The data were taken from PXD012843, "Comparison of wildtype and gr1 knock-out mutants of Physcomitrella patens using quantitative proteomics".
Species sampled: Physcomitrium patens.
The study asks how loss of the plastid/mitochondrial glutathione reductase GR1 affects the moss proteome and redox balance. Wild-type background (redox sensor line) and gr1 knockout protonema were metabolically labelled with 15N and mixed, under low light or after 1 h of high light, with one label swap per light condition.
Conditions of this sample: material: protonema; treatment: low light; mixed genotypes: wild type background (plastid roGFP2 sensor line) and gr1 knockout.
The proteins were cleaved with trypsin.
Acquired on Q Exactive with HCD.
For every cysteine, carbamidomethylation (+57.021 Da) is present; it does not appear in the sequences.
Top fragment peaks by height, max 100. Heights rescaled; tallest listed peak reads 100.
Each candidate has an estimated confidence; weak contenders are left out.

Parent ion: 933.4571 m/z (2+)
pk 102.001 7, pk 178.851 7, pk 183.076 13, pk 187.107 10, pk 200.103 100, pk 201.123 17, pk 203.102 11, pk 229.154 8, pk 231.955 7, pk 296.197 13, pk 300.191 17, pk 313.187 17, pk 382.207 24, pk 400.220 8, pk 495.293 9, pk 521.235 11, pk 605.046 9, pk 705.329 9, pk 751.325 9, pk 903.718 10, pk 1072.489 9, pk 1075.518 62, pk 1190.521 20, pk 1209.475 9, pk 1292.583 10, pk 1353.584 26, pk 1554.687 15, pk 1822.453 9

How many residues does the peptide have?
Length: 16 residues.

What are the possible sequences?
AQISIYDPQVTEDQMK (near certain)

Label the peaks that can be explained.
- b2, 200.103
- y9, 1075.518
- y11, 1353.584
- b4-H2O, 382.207
- y10, 1190.521
- int IS, 201.123
- b3, 313.187
- b2-NH3, 183.076
- y4, 521.235
- b5-H2O, 495.293
- y6, 751.325
- b4, 400.220

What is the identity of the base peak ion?
Ion b2 is the peak at m/z 200.103: the first 2 residues (AQ), charge 1+.